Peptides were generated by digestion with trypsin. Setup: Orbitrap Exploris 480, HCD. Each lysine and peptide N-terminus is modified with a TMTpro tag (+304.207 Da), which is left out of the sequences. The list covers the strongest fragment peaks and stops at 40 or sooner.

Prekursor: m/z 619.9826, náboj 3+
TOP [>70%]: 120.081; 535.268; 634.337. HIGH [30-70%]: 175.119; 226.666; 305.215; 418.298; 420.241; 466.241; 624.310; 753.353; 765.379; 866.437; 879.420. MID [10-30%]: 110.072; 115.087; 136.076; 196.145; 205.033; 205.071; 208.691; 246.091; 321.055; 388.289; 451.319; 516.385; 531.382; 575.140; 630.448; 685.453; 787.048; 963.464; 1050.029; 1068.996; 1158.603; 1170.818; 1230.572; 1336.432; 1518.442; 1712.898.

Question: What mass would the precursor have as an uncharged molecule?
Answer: 1856.926 Da. Working: subtract the proton mass 1.00728 from the m/z, then multiply by 3.

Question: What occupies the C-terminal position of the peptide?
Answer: Arginine, symbol R.

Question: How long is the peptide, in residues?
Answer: Residue count: 14.

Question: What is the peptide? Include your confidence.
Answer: N(+0.98)DVMNLLESAGFSR
Match confidence: secure

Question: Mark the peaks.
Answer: immonium F (120.081); y1 (175.119); int MN (246.091); cleaved tag (305.215); b1 (420.241); y4 (466.241); b2 (535.268); y6 (624.310); b3 (634.337); y7 (753.353); b4 (765.379); y8 (866.437); b5 (879.420)

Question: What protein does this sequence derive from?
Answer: Structural maintenance of chromosomes protein 3 (SMC3, Q9UQE7), residues 119 to 132.

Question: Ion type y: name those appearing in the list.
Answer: y1, y4, y6, y7 and y8.